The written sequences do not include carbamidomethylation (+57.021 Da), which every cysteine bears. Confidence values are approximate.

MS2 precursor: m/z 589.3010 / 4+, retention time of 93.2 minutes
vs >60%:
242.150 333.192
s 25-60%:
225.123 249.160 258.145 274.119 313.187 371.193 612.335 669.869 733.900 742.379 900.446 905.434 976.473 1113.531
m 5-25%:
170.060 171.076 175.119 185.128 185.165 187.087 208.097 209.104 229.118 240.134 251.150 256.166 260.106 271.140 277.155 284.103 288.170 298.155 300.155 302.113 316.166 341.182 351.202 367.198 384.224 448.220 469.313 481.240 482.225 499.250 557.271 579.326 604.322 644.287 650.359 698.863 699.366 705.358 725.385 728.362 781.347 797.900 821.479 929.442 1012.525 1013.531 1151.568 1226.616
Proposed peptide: LQAALDMQSGIIHAAEEKDWK
How sure: very strong
Matched intensity: 63%; Bond coverage: 14 of 20; Residues whose order the peaks leave open: L1-Q2, M7-Q8, G10-I11, A15-E16, E17-K18, W20-K21
Fragment matches: 185.128 int. AL; 209.104 int. HA; 225.123 b_2-NH3+; 229.118 int. LD; 240.134 int. EK-H2O; 242.150 b_2+; 251.150 int. IH; 256.166 int. AAL; 258.145 int. EK; 260.106 int. MQ; 271.140 int. QAA; 274.119 int. DW-CO; 300.155 int. ALD; 302.113 int. DW; 313.187 b_3+; 316.166 y_2-NH3+; 333.192 y_2+; 367.198 b_4-NH3+; 371.193 int. AALD; 384.224 b_4+; 448.220 y_3+; 557.271 y_9++; 612.335 b_6+; 698.863 y_12++; 699.366 y_12++ 13C; 705.358 y_5+; 725.385 b_14++; 742.379 y_13++; 797.900 y_14-NH3++; 905.434 y_7+; 929.442 y_16++; 976.473 y_8+; 1113.531 y_9+; 1226.616 y_10+

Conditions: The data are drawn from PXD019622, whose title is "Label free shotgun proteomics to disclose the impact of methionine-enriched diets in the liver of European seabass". Source species: Dicentrarchus labrax. Experimental condition: material: liver; time: 85 days of feeding. The peptides come from proteins digested with trypsin. The measurements were made on Q Exactive.